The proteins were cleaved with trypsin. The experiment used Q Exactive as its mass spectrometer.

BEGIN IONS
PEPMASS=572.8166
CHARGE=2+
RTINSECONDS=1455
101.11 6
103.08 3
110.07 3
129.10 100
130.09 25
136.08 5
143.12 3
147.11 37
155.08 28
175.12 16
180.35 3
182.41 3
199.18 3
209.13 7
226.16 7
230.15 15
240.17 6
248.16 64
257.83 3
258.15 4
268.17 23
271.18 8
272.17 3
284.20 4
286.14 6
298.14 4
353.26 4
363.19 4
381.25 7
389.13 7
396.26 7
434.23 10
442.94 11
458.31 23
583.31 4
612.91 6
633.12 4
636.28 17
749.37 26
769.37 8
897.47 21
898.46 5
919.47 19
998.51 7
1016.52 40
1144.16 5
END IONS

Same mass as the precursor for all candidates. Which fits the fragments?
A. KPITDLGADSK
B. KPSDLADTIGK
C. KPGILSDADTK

C - KPGILSDADTK. b and y ions matched in the spectrum: 5 for A, 5 for B and 12 for C.

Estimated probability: 99%
Peaks accounted for:
147.11,y(1)
248.16,y(2)
363.19,y(3)
434.23,y(4)
636.28,y(6)
749.37,y(7)
919.47,y(9)
1016.52,y(10)
226.16,b(2)
396.26,b(4)
897.47,b(9)
998.51,b(10)
129.10,y(1)-H2O
130.09,y(1)-NH3
230.15,y(2)-H2O
209.13,b(2)-NH3
101.11,a(1)
155.08,internal-PG
268.17,internal-PGI
284.20,internal-GIL
381.25,internal-PGIL
389.13,internal-SDAD
583.31,internal-PGILSD